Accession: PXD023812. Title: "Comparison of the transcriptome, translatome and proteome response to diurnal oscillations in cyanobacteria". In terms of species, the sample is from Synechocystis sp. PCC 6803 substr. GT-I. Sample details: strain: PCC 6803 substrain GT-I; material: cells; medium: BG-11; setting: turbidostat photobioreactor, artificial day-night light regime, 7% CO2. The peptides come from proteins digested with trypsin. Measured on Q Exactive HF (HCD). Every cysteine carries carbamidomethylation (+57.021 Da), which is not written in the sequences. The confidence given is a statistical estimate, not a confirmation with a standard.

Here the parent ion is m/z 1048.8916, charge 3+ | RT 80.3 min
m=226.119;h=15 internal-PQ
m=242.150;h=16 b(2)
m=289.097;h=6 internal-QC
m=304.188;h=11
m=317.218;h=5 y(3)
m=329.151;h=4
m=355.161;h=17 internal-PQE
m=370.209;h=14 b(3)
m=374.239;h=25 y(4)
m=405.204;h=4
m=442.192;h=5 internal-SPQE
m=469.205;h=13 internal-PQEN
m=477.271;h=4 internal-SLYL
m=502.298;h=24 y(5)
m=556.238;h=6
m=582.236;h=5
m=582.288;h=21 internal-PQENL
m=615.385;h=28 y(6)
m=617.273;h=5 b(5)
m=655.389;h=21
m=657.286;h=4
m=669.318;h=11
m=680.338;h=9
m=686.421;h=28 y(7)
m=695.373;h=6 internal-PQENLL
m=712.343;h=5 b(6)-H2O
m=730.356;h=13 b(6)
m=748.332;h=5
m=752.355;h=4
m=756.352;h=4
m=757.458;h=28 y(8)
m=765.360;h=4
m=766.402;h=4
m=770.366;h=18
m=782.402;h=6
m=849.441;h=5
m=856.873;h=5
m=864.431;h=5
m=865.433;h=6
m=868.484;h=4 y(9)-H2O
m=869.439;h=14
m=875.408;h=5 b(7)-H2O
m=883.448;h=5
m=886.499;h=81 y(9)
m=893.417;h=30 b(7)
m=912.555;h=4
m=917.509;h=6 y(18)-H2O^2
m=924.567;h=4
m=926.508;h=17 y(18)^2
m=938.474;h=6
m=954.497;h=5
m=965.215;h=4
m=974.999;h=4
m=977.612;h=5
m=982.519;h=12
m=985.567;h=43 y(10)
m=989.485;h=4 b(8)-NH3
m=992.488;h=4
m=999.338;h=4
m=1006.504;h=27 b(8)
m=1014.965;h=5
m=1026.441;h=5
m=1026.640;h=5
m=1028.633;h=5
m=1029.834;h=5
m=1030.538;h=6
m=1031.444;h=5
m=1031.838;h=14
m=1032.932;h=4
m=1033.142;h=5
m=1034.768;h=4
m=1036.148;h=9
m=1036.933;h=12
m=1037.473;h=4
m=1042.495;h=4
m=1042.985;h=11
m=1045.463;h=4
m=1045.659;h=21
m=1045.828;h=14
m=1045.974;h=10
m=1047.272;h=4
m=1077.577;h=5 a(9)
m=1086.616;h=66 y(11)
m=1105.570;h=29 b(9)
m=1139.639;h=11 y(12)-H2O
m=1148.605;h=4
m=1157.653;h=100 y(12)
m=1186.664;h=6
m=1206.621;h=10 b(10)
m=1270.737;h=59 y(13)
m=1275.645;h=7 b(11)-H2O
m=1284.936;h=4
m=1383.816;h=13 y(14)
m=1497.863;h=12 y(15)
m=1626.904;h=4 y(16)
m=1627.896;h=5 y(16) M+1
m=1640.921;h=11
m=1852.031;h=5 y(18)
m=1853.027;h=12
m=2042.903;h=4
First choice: LQQCSLYLVTSPQENLLATVEAALQGGLK - near certain
Modified residues: only the fixed ones; Formula: C138H230N36O45S; Calculated monoisotopic mass: 3143.6537 Da; Precursor error: -0.2 ppm; Bond coverage: 23 of 28; Protein: Thiamine-phosphate synthase (thiE, P72965); Location: 140-168; Organism: Synechocystis sp.; Order taken from the database: L1-Q2, C4-S5, P12-Q13, G27-K29